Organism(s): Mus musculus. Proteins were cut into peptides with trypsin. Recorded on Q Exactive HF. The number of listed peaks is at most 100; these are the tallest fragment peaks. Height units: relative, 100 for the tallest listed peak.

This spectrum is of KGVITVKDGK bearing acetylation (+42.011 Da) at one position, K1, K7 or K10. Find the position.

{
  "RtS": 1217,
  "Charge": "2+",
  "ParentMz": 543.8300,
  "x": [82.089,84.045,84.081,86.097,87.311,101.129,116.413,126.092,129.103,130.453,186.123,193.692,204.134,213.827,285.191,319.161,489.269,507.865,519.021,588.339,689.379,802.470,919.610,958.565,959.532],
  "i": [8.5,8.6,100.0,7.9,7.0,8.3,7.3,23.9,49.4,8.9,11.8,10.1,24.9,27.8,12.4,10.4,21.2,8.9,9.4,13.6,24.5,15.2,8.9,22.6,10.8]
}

With the modification on K7 there is a fit to y2 at 204.134 and y3 at 319.161; with it on K10 there is not. The site that agrees with y4 at 489.269, y6 at 689.379 and y9 at 958.565 is K7 and not K1. Assigned site K7: KGVITVK[+42.0106]DGK.

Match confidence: 99%
Ion assignments:
| m/z | ion |
|---|---|
| 204.13 | y2 |
| 319.16 | y3 |
| 489.27 | y4 |
| 588.34 | y5 |
| 689.38 | y6 |
| 802.47 | y7 |
| 958.57 | y9 |
| 186.12 | b2 |
| 285.19 | b3 |
| 129.10 | y1-H2O |
| 84.08 | immonium K-NH3 |
| 86.10 | immonium L/I |
| 126.09 | immonium K(ac)-NH3 |